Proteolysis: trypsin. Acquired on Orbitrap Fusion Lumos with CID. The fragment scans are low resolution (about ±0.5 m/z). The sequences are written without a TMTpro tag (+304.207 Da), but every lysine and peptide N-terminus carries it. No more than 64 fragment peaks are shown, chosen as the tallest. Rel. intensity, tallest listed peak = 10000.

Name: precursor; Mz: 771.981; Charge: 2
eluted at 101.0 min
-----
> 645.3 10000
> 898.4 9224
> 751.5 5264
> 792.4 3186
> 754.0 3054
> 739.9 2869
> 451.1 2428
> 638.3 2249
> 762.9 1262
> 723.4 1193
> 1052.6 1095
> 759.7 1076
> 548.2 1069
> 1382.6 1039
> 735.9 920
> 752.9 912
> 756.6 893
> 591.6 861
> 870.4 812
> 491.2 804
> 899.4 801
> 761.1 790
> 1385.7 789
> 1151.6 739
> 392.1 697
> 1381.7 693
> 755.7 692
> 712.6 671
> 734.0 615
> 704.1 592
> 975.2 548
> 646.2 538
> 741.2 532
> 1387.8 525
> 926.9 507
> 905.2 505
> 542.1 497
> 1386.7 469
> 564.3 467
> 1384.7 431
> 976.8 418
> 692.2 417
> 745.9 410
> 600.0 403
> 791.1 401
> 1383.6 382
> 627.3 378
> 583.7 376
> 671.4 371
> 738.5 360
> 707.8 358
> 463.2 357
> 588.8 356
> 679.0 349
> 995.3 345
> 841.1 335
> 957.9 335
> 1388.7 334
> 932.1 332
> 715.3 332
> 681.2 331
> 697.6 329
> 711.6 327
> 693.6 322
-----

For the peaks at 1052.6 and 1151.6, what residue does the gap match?
gap=99.0; residue=valine (V); residue mass=99.1

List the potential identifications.
SVFIFPPK, 0.95

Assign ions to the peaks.
y1: 451.1
y2: 548.2
y3: 645.3
y4: 792.4
y6: 1052.6
y7: 1151.6
b1: 392.1
b2: 491.2
b3: 638.3
b4: 751.5
b5: 898.4
y3-H2O: 627.3
a2: 463.2
a4: 723.4
a5: 870.4
prec-H2O++: 762.9
y3 M+1: 646.2
b5 M+1: 899.4

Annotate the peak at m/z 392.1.
What appears at m/z 392.1 is b1, namely the first residue (S), charge 1+.